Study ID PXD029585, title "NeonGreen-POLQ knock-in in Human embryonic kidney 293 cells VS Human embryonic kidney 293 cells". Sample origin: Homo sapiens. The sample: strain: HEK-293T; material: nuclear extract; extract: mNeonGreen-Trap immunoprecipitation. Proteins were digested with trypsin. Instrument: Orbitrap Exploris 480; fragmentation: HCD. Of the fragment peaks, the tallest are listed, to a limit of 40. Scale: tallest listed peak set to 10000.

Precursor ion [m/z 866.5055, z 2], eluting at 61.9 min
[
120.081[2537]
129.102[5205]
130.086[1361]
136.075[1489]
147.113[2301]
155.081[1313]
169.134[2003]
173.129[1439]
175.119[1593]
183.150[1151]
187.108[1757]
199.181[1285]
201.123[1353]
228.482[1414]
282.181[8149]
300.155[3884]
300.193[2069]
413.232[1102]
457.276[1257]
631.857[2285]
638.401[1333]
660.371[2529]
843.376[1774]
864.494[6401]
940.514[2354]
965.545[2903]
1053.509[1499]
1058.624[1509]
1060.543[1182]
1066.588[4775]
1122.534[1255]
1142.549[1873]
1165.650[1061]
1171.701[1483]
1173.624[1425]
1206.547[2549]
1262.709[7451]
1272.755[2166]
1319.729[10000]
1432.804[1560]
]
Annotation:
mz,ion
129.102,y1-H2O
130.086,y1-NH3
147.113,y1
155.081,internal GP
173.129,internal SL-CO
187.108,b2
201.123,internal SL
282.181,b3-H2O
300.155,internal TTP
300.193,b3
631.857,y11^2+
638.401,y5
660.371,y12^2+
864.494,y7
965.545,y8
1066.588,y9
1165.650,y10
1262.709,y11
1319.729,y12
1432.804,y13
Putative peptide: VSLLGPVTTPEHQLLK
Match probability: 99%
Close rivals: none in contention
Elemental formula: C79H134N20O23
Mass error: +1.9 ppm
Backbone bonds with an ion: 10 of 15
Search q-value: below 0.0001
Organism: Homo sapiens
Residues whose order the peaks leave open: V1-S2, P10-E11, H12-L15